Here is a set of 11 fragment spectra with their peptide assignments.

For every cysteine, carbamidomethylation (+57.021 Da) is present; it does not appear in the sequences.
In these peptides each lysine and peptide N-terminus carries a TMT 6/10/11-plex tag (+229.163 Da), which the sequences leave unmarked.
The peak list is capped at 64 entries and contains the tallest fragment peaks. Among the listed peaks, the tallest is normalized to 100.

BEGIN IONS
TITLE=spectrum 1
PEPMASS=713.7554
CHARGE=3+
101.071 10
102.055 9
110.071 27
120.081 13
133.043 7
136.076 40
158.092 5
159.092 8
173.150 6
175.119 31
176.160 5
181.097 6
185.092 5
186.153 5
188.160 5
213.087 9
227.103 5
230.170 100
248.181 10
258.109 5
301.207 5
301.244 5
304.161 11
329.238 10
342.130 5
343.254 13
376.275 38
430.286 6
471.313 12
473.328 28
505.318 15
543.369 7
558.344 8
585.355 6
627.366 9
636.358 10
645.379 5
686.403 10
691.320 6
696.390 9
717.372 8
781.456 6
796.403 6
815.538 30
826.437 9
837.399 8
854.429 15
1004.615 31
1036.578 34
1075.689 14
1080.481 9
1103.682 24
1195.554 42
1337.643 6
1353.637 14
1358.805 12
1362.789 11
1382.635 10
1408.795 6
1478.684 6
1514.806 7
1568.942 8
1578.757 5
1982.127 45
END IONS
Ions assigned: 102.06 (Imm-E), 158.09 (y(1)-NH3), 175.12 (y(1)), 230.17 (tag ion), 301.21 (b(1)), 304.16 (y(2)), 781.46 (y(7)), 1004.62 (b(6)), 1036.58 (y(10)), 1075.69 (a(7)), 1103.68 (b(7)), 1358.81 (b(10)), 1568.94 (b(12))
Top candidate: ASSTAKVPASPLPGLER
Est. probability: 0.90
Other candidates: none
Calculated mass: 2138.2465 Da | Explained intensity: 33% | Bonds covered: 7 of 16 | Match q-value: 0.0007

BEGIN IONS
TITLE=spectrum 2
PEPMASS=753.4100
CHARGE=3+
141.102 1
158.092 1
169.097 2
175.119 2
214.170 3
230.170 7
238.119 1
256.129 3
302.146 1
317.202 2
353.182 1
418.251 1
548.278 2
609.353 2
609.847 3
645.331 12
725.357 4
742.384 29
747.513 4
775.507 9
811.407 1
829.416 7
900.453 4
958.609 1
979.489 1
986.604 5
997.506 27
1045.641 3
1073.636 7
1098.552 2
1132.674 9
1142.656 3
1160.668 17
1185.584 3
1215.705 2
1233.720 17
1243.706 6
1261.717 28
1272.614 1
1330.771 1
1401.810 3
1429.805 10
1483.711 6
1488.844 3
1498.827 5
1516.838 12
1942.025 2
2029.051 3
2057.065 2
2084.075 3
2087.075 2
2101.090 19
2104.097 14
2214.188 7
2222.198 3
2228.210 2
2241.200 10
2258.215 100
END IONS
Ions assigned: 141.10 (internal-PA-CO), 158.09 (y(1)-NH3), 169.10 (internal-PA), 175.12 (y(1)), 230.17 (tag ion), 238.12 (internal-PAS-H2O), 256.13 (internal-PAS), 302.15 (y(3)-NH3), 317.20 (b(1)), 353.18 (internal-PASP), 418.25 (b(2)), 548.28 (y(6)), 645.33 (y(7)), 725.36 (y(8)-NH3), 742.38 (y(8)), 747.51 (a(3)), 775.51 (b(3)), 811.41 (y(9)-H2O), 829.42 (y(9)), 900.45 (y(10)), 958.61 (a(5)), 979.49 (y(11)-H2O), 986.60 (b(5)), 997.51 (y(11)), 1045.64 (a(6)), 1073.64 (b(6)), 1098.55 (y(12)), 1132.67 (a(7)), 1142.66 (b(7)-H2O), 1160.67 (b(7)), 1185.58 (y(13)), 1233.72 (a(8)), 1243.71 (b(8)-H2O), 1261.72 (b(8)), 1272.61 (y(14)), 1401.81 (a(10)), 1429.81 (b(10)), 1483.71 (y(16)), 1488.84 (a(11)), 1498.83 (b(11)-H2O), 1516.84 (b(11)), 1942.03 (y(18)), 2258.22 (p)
Top candidate: STKPNSSTPASPPGTASGR
Est. probability: 0.99
Other candidates: none
Calculated mass: 2257.2068 Da | Explained intensity: 83% | Bonds covered: 13 of 18 | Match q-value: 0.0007

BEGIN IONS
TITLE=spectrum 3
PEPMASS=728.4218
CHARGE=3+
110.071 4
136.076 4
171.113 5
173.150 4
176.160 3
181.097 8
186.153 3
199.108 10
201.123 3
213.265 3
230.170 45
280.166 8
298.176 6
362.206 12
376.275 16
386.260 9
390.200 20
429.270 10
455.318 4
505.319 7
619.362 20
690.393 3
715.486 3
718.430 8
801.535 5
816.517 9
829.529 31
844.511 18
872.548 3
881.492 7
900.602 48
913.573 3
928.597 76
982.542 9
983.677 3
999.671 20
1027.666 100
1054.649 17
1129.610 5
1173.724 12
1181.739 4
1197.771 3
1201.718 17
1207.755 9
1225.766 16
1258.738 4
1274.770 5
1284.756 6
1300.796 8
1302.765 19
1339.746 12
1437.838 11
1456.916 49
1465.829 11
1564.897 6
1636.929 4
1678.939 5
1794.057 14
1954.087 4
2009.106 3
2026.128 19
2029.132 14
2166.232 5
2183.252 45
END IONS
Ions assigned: 136.08 (Imm-Y), 230.17 (tag ion), 362.21 (a(1)), 376.28 (y(1)), 390.20 (b(1)), 505.32 (y(2)), 619.36 (y(3)), 718.43 (y(4)), 816.52 (a(3)), 844.51 (b(3)), 881.49 (y(5)), 913.57 (internal-PKPLFT), 982.54 (y(6)), 1054.65 (b(5)), 1129.61 (y(7)), 1173.72 (a(6)), 1201.72 (b(6)), 1274.77 (a(7)), 1284.76 (b(7)-H2O), 1302.77 (b(7)), 1339.75 (y(9)), 1437.84 (a(8)), 1465.83 (b(8)), 1564.90 (b(9)), 1678.94 (b(10)), 1794.06 (y(11)), 2183.25 (p)
Top candidate: CPKPLFTYVNEK
Est. probability: 0.99
Other candidates: none
Calculated mass: 2182.2429 Da | Explained intensity: 42% | Bonds covered: 9 of 11 | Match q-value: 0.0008

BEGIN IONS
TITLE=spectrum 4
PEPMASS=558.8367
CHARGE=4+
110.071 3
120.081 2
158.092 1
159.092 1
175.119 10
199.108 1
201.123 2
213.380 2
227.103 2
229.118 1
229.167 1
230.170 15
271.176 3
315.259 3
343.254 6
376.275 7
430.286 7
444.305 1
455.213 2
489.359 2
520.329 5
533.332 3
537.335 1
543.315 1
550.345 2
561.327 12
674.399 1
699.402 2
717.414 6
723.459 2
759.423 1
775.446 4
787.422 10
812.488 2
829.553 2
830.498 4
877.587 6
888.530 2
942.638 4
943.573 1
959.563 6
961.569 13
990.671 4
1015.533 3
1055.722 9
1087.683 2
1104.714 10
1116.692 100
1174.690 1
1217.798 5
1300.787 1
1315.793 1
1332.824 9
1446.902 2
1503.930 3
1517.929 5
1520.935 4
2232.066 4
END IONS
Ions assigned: 230.17 (tag ion), 315.26 (a(1)), 343.25 (b(1)), 376.28 (y(1)), 430.29 (b(2)), 455.21 (internal-PEID), 520.33 (y(3)), 533.33 (a(3)), 543.32 (b(3)-H2O), 561.33 (b(3)), 723.46 (y(9)(2+)), 759.42 (a(5)), 787.42 (b(5)), 877.59 (y(4)), 990.67 (y(5)), 1015.53 (b(7)), 1087.68 (y(6)-NH3), 1104.71 (y(6)), 1217.80 (y(7)), 1315.79 (y(8)-NH3), 1332.82 (y(8))
Top candidate: ISMPEIDLNLKGSK
Est. probability: 0.99
Other candidates: none
Calculated mass: 2231.3168 Da | Explained intensity: 34% | Bonds covered: 11 of 13 | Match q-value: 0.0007

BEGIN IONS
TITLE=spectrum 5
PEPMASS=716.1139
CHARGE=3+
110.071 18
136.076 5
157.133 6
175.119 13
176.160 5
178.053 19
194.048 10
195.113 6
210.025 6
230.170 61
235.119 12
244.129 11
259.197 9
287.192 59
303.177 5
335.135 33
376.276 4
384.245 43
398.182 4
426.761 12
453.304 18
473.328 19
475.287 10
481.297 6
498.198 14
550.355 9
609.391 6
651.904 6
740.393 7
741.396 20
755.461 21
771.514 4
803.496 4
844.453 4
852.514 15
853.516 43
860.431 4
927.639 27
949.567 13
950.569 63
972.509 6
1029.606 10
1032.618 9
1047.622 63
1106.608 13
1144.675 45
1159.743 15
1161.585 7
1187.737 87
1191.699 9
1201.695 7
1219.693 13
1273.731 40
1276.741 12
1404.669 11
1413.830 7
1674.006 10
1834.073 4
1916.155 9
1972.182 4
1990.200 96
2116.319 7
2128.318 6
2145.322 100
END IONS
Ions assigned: 230.17 (tag ion), 376.28 (y(1)), 473.33 (y(2)), 927.64 (y(4)), 1106.61 (b(6)), 1191.70 (a(7)), 1219.69 (b(7)), 1674.01 (b(9))
Top candidate: SSKEESLPKPK
Est. probability: 0.90
Other candidates: none
Calculated mass: 2145.3180 Da | Explained intensity: 13% | Bonds covered: 4 of 10 | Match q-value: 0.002

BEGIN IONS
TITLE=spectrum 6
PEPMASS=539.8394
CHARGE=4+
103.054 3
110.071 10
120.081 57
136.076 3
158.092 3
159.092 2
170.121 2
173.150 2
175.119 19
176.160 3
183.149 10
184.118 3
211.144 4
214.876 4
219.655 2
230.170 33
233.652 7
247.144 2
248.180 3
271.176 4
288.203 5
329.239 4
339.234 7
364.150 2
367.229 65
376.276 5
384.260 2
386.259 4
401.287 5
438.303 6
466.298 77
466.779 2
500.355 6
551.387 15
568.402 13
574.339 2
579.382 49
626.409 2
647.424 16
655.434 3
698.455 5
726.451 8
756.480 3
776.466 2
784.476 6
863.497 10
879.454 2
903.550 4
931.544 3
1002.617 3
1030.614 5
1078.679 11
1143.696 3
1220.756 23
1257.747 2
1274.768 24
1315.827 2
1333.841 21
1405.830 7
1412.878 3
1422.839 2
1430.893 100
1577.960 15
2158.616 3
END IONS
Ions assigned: 110.07 (Imm-H), 120.08 (Imm-F), 158.09 (y(1)-NH3), 175.12 (y(1)), 183.15 (internal-PL-CO), 184.12 (b(1)(2+)), 211.14 (internal-PL), 230.17 (tag ion), 233.65 (b(2)(2+)), 247.14 (internal-FV), 271.18 (y(2)-NH3), 288.20 (y(2)), 339.23 (a(1)), 364.15 (internal-SEF), 367.23 (b(1)), 384.26 (y(3)-NH3), 401.29 (y(3)), 438.30 (a(2)), 466.30 (b(2)), 500.36 (y(4)), 551.39 (a(3)), 568.40 (internal-PLK), 574.34 (internal-KSE), 579.38 (b(3)), 647.42 (y(5)), 655.43 (internal-PLKS), 698.46 (a(4)), 726.45 (b(4)), 776.47 (y(6)), 784.48 (internal-PLKSE), 863.50 (y(7)), 931.54 (internal-PLKSEF), 1220.76 (y(8)), 1315.83 (y(9)-H2O), 1333.84 (y(9)), 1412.88 (y(10)-H2O), 1430.89 (y(10)), 1577.96 (y(11))
Top candidate: HVLFPLKSEFVILR
Est. probability: 0.99
Other candidates: none
Calculated mass: 2155.3287 Da | Explained intensity: 85% | Bonds covered: 13 of 13 | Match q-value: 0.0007

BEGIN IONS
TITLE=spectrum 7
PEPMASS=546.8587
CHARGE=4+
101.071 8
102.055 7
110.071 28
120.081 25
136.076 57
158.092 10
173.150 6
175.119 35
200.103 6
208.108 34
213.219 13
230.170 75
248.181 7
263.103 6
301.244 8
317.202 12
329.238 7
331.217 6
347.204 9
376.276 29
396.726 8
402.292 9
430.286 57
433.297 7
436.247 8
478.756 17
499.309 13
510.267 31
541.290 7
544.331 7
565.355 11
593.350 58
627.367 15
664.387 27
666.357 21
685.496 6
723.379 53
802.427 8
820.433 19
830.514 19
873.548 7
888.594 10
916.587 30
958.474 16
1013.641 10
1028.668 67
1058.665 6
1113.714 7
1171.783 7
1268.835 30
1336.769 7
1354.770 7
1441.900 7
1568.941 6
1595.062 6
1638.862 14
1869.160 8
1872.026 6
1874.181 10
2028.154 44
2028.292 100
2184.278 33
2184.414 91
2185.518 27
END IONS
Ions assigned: 102.06 (Imm-E), 230.17 (tag ion), 301.24 (a(1)), 329.24 (b(1)), 376.28 (y(1)), 888.59 (a(4)), 916.59 (b(4)), 1013.64 (b(5)), 1171.78 (y(6)), 1268.84 (y(7)), 2184.41 (p)
Top candidate: VKTEPPVKLEK
Est. probability: 0.90
Other candidates: none
Calculated mass: 2183.4065 Da | Explained intensity: 23% | Bonds covered: 4 of 10 | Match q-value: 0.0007

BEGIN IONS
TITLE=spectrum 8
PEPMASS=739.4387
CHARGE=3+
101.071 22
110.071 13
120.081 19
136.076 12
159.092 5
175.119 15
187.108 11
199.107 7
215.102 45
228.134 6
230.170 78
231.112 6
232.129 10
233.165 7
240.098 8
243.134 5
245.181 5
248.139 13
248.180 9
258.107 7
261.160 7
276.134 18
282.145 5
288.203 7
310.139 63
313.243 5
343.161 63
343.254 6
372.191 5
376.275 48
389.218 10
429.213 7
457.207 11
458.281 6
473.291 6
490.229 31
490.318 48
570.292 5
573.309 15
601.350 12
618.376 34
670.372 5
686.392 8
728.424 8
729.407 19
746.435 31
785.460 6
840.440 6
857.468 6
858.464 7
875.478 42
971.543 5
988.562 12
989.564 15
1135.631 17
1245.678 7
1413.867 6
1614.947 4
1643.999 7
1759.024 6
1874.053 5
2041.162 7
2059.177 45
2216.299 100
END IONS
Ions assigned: 101.07 (Imm-Q), 175.12 (y(1)), 230.17 (tag ion), 343.25 (b(1)), 458.28 (b(2)), 573.31 (b(3)), 686.39 (b(4)), 785.46 (b(5)), 1614.95 (b(11)), 1644.00 (y(13)), 1759.02 (y(14)), 1874.05 (y(15)), 2216.30 (p)
Top candidate: LDDLVSTGKLNLSQVR
Est. probability: 0.90
Other candidates: none
Calculated mass: 2215.2942 Da | Explained intensity: 25% | Bonds covered: 7 of 15 | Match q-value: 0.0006

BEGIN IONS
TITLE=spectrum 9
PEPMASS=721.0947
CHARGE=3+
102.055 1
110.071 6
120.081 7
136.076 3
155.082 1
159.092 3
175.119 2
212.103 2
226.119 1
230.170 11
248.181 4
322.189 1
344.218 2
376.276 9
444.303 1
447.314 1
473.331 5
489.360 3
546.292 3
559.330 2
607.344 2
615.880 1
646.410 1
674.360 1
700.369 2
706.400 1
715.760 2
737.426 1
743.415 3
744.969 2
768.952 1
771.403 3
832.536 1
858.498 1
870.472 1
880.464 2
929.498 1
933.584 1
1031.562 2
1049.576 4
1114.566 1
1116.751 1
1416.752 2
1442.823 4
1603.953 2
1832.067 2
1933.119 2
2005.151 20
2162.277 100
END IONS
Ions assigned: 102.06 (Imm-E), 230.17 (tag ion), 376.28 (y(1)), 444.30 (b(2)), 447.31 (y(2)), 559.33 (b(3)), 646.41 (y(4)), 674.36 (b(4)), 1116.75 (y(6))
Top candidate: TIDDLEEKLAQAK
Est. probability: 0.90
Other candidates: none
Calculated mass: 2160.2610 Da | Explained intensity: 12% | Bonds covered: 7 of 12 | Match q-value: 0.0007

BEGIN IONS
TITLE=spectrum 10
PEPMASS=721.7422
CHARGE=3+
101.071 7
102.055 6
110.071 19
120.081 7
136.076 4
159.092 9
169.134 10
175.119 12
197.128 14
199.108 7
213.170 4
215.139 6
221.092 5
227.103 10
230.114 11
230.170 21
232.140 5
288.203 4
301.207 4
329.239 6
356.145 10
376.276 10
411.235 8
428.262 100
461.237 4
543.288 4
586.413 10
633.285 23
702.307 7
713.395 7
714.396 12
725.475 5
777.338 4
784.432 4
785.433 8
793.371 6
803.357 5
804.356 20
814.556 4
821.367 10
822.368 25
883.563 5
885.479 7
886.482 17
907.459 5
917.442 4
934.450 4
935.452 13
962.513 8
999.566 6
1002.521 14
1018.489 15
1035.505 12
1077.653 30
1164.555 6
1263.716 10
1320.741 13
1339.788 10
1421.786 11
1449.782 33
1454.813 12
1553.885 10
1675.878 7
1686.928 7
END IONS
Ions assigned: 101.07 (Imm-Q), 102.06 (Imm-E), 110.07 (Imm-H), 159.09 (Imm-W), 175.12 (y(1)), 230.17 (tag ion), 329.24 (b(1)), 725.48 (b(5)), 1002.52 (y(9))
Top candidate: VPVLSWIHPESQATITR
Est. probability: 0.90
Other candidates: none
Calculated mass: 2162.2051 Da | Explained intensity: 14% | Bonds covered: 4 of 16 | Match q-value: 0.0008

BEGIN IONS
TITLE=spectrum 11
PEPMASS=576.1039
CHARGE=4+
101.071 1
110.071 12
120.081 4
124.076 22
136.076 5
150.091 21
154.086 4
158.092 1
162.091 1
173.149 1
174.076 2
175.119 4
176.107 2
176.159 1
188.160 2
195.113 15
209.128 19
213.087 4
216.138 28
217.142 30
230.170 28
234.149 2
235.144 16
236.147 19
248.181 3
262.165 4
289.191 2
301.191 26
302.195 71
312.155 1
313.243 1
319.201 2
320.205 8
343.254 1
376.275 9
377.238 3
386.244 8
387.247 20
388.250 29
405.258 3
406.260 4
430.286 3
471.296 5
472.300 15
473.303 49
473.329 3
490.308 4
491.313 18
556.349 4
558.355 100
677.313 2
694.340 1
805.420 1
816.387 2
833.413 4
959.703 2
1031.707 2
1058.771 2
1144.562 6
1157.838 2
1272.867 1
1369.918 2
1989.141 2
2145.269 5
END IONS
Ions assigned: 230.17 (tag ion), 376.28 (y(1)), 677.31 (b(4)), 805.42 (a(5)), 816.39 (b(5)-NH3), 833.41 (b(5)), 959.70 (y(4)), 1058.77 (y(5)), 1144.56 (b(8)), 1157.84 (y(6)), 1272.87 (y(7)), 1369.92 (y(8))
Top candidate: MNSDRVPDVVLIKK
Est. probability: 0.90
Other candidates: none
Calculated mass: 2300.3859 Da | Explained intensity: 9% | Bonds covered: 8 of 13 | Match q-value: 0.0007

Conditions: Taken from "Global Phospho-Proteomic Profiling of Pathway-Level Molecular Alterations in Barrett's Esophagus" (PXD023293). Sample from Homo sapiens. Protease for the digest: trypsin. The spectra were recorded on Q Exactive HF-X. Peaks come from MaxQuant's processed lists, in which most multiply charged fragments are given as 1+.